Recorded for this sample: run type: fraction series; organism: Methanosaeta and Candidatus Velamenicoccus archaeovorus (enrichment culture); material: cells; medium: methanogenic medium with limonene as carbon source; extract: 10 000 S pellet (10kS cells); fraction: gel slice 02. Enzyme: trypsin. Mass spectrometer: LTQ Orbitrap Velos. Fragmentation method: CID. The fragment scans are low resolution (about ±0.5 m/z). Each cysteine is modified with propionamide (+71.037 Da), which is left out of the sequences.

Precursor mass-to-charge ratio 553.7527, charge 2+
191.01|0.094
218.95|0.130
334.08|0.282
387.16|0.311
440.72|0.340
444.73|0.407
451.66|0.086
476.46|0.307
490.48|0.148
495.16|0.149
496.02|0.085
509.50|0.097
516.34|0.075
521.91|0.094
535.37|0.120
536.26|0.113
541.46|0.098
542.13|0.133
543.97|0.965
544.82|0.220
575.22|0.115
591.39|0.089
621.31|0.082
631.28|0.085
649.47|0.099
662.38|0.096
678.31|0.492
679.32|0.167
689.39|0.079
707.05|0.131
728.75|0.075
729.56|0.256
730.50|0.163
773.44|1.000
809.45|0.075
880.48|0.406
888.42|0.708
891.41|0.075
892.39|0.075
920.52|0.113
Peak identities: 773.44 y7 | 387.16 y7++ | 888.42 y8 +D | 444.73 y8++ | 218.95 b2 +SM | 334.08 b3 +D | 631.28 b6 +PEA | 542.13 b5-H2O | 191.01 a2
Interpretation: SMDPEAGMLR
Confidence in the match: fairly confident
Next best: none close
Precursor neutral mass: 1105.491 Da | Order not shown by the fragments: S1-M2, P4-A6, G7-R10